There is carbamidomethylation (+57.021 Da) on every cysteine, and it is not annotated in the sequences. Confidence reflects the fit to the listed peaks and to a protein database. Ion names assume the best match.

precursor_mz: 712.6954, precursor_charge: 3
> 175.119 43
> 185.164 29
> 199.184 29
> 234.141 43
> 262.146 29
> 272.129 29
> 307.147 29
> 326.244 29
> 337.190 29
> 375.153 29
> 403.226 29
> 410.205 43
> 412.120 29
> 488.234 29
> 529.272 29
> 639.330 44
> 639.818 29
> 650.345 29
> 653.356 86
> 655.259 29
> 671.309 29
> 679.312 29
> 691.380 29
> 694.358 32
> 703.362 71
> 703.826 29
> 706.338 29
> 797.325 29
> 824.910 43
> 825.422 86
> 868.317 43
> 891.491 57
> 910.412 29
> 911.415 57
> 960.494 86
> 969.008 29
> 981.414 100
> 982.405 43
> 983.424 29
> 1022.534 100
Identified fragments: 1022.534 is y8 | 653.356 is y11^2+ | 960.494 is y17^2+ | 891.491 is y7 | 175.119 is y1 | 824.910 is y14^2+ | 375.153 is b4 | 488.234 is b5 | 910.412 is b9-H2O
Hits:
* SETGIEVDPSVMFDVQVKR [fairly confident]
Mods: none; Chemical formula: C92H150N24O32S; Calculated mass: 2135.0569 Da; Bond coverage: 7 of 18; Observed mass: 2135.064 Da; Stretches of unproven order: S1-E2, T3-G4, E6-D8, P9-V11, F13-K18

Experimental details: Recorded for this sample: organism: Schwanniomyces etchellsii; strain: CECT 11406; material: yeast cells. The peptides come from proteins digested with trypsin. The spectra were recorded on TripleTOF 6600+.